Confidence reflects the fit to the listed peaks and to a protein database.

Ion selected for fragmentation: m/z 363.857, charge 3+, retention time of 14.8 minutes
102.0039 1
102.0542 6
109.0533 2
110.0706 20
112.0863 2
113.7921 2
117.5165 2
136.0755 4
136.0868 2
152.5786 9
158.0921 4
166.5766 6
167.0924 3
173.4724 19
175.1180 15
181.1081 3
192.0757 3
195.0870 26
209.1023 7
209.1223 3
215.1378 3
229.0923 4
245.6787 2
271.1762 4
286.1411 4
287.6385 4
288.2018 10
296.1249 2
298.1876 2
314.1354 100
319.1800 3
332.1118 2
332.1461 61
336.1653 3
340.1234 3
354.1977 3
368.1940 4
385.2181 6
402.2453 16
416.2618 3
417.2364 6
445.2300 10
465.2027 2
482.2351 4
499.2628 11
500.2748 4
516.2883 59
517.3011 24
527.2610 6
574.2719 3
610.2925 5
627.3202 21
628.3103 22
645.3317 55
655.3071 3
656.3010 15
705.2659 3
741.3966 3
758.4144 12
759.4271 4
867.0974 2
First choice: HGHIENNLR
Match probability: 99%
Modified residues: none
Intensity explained: 74%
Bonds covered: 7 of 8
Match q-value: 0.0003
Protein: 60S ribosomal protein L10 (rpl10, B6K648)
Protein's organism: Schizosaccharomyces japonicus
Identified fragments: E immonium at 102.0542 | H immonium at 110.0706 | R-NH3 immonium at 112.0863 | y1-NH3 at 158.0921 | b3 2+ at 166.5766 | a2 at 167.0924 | y1 at 175.1180 | b2 at 195.0870 | NN internal at 229.0923 | y2-NH3 at 271.1762 | b5 2+ at 287.6385 | y2 at 288.2018 | b3-H2O at 314.1354 | b3 at 332.1461 | y3-NH3 at 385.2181 | y3 at 402.2453 | a4 at 417.2364 | b4 at 445.2300 | y4-NH3 at 499.2628 | y4 at 516.2883 | b5 at 574.2719 | y5-H2O at 627.3202 | y5-NH3 at 628.3103 | y5 at 645.3317 | y6 at 758.4144

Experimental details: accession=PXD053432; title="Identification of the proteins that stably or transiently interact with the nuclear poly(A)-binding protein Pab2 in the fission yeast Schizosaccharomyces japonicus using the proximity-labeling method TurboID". The sample analysed here came from Schizosaccharomyces japonicus. Experimental condition: material: vegetative cells; genotype: Pab2-TurboID fusion; treatment: bait: Pab2-TurboID proximity labeling; extract: streptavidin enrichment of biotinylated proteins. Proteins were digested with trypsin. Mass spectrometer Orbitrap Fusion, fragmentation HCD.